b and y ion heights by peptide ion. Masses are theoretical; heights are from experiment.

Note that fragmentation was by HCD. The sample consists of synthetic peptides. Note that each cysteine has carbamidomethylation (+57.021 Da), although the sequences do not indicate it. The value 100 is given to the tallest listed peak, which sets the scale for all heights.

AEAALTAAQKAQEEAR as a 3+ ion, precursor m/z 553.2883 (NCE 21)
-----
175.119(0.3) [y1]
201.087(28.5) [b2]
246.156(1.5) [y2]
272.124(13.9) [b3]
343.161(10.3) [b4]
375.199(0.9) [y3]
416.220(1.8) [y7²⁺]
456.245(7.1) [b5]
478.264(0.9) [b10²⁺]
480.249(2.3) [y8²⁺]
504.241(1.8) [y4]
513.783(0.8) [b11²⁺]
515.767(11.9) [y9²⁺]
551.286(21.2) [y10²⁺]
557.293(3.1) [b6]
577.812(1.0) [b12²⁺]
601.810(52.3) [y11²⁺]
628.330(2.0) [b7]
632.300(2.7) [y5]
642.333(0.4) [b13²⁺]
658.352(37.8) [y12²⁺]
693.870(32.0) [y13²⁺]
699.367(1.1) [b8]
703.337(1.8) [y6]
729.389(100.0) [y14²⁺]
793.910(3.1) [y15²⁺]
827.426(0.6) [b9]
831.432(0.3) [y7]
1030.528(0.2) [y9]
-----

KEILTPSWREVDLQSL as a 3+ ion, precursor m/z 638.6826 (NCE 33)
-----
132.102(84.9) [y1]
219.134(100.0) [y2]
258.145(18.3) [b2]
347.193(3.3) [y3]
371.229(22.6) [b3]
480.261(1.8) [y8²⁺]
484.313(17.6) [b4]
573.301(5.2) [y9²⁺]
585.361(22.3) [b5]
620.838(8.0) [b10²⁺]
670.372(5.2) [b11²⁺]
727.886(85.3) [b12²⁺]
772.409(3.5) [y13²⁺]
784.428(25.0) [b13²⁺]
803.415(2.8) [y7]
848.457(11.9) [b14²⁺]
891.973(2.8) [b15²⁺]
-----

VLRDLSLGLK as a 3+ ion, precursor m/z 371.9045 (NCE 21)
-----
147.113(11.9) [y1]
213.160(5.7) [b2]
215.655(4.4) [y4²⁺]
242.648(5.1) [b4²⁺]
317.218(27.5) [y3]
430.302(15.6) [y4]
451.277(26.3) [y8²⁺]
507.819(100.0) [y9²⁺]
517.334(13.8) [y5]
597.372(10.7) [b5]
684.404(13.6) [b6]
-----

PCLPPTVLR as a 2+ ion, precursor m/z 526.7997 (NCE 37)
-----
175.119(17.9) [y1]
258.091(67.1) [b2]
288.203(2.9) [y2]
293.190(3.9) [y5²⁺]
341.716(13.9) [y6²⁺]
371.175(8.5) [b3]
387.271(1.1) [y3]
488.319(1.3) [y4]
585.372(17.5) [y5]
682.425(100.0) [y6]
795.509(32.6) [y7]
955.539(20.1) [y8]
-----

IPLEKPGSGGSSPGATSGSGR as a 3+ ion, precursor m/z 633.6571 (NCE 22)
-----
211.144(12.7) [b2]
319.172(3.7) [y3]
376.194(4.4) [y4]
395.196(100.0) [y9²⁺]
438.712(11.9) [y10²⁺]
453.271(4.2) [b4]
463.226(12.2) [y5]
512.277(12.0) [b11²⁺]
555.793(55.5) [b12²⁺]
564.274(18.4) [y6]
581.366(5.0) [b5]
604.320(5.0) [b13²⁺]
632.830(6.3) [b14²⁺]
635.311(9.1) [y7]
659.803(8.4) [y16²⁺]
668.349(16.3) [b15²⁺]
692.332(10.6) [y8]
718.873(4.2) [b16²⁺]
723.850(10.5) [y17²⁺]
762.389(4.6) [b17²⁺]
788.372(10.1) [y18²⁺]
789.385(51.4) [y9]
844.914(48.4) [y19²⁺]
876.417(5.2) [y10]
893.440(42.4) [y20²⁺]
1110.579(17.1) [b12]
-----

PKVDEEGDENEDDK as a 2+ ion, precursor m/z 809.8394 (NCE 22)
-----
147.113(29.5) [y1]
226.155(80.1) [b2]
262.140(100.0) [y2]
325.223(31.5) [b3]
377.167(20.3) [y3]
440.250(50.5) [b4]
569.293(33.2) [b5]
620.252(21.6) [y5]
698.336(40.5) [b6]
736.787(53.2) [b13²⁺]
749.295(49.9) [y6]
761.313(30.0) [y13²⁺]
870.384(42.7) [b8]
921.343(50.5) [y8]
999.427(22.2) [b9]
1050.386(25.0) [y9]
1113.469(6.2) [b10]
1179.428(41.4) [y10]
1242.512(8.9) [b11]
1294.455(38.1) [y11]
1357.539(56.6) [b12]
1393.524(55.1) [y12]
1472.566(20.6) [b13]
-----

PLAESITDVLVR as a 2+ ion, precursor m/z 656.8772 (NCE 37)
-----
175.119(45.8) [y1]
211.144(92.7) [b2]
282.181(40.7) [b3]
411.224(11.5) [b4]
486.340(48.1) [y4]
601.367(10.9) [y5]
702.414(33.6) [y6]
815.499(17.3) [y7]
902.531(61.0) [y8]
1031.573(34.3) [y9]
1102.610(100.0) [y10]
1215.694(16.4) [y11]
-----

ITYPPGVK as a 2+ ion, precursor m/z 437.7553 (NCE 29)
-----
147.113(21.7) [y1]
215.139(25.1) [b2]
246.181(2.1) [y2]
249.158(5.8) [y5²⁺]
330.689(2.8) [y6²⁺]
400.255(18.1) [y4]
497.308(100.0) [y5]
660.372(61.5) [y6]
728.398(38.2) [b7]
761.419(41.2) [y7]
-----

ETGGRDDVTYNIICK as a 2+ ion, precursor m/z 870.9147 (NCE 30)
-----
147.113(13.7) [y1]
307.143(100.0) [y2]
420.228(43.2) [y3]
466.209(1.4) [b9²⁺]
501.242(3.4) [b5]
533.312(8.1) [y4]
547.741(4.7) [b10²⁺]
604.763(34.3) [b11²⁺]
616.269(5.4) [b6]
647.354(7.8) [y5]
661.305(17.8) [b12²⁺]
717.847(1.3) [b13²⁺]
731.295(12.8) [b7]
755.870(1.6) [y13²⁺]
806.393(12.8) [y14²⁺]
810.418(5.9) [y6]
830.364(10.9) [b8]
911.466(5.9) [y7]
931.412(13.3) [b9]
1010.534(5.2) [y8]
1094.475(14.1) [b10]
1208.518(37.2) [b11]
1321.602(34.2) [b12]
1434.686(32.9) [b13]
1594.717(4.0) [b14]
-----

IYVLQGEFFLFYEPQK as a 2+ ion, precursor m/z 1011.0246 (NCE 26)
-----
147.113(2.4) [y1]
277.155(100.0) [b2]
372.224(66.4) [y3]
376.223(97.2) [b3]
489.307(17.4) [b4]
501.267(18.5) [y4]
536.279(3.0) [y8²⁺]
617.366(10.6) [b5]
664.330(23.1) [y5]
811.398(38.0) [y6]
823.417(5.6) [y13²⁺]
924.483(23.7) [y7]
954.483(4.2) [y15²⁺]
1071.551(27.4) [y8]
1097.567(4.7) [b9]
1218.619(35.7) [y9]
1347.662(12.7) [y10]
1404.683(72.0) [y11]
1532.742(30.4) [y12]
1645.826(15.2) [y13]
1744.895(3.9) [y14]
-----

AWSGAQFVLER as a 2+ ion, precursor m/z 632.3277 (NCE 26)
-----
175.119(4.2) [y1]
258.124(39.9) [b2]
304.162(4.9) [y2]
345.156(4.6) [b3]
396.224(1.6) [y6²⁺]
402.177(1.9) [b4]
417.246(9.0) [y3]
431.743(0.8) [y7²⁺]
473.214(3.2) [b5]
503.769(3.6) [y9²⁺]
516.314(7.3) [y4]
596.809(5.4) [y10²⁺]
601.273(2.5) [b6]
663.382(16.9) [y5]
748.341(1.7) [b7]
791.441(18.7) [y6]
847.410(1.4) [b8]
862.478(7.0) [y7]
919.500(27.5) [y8]
960.494(1.1) [b9]
1006.532(100.0) [y9]
-----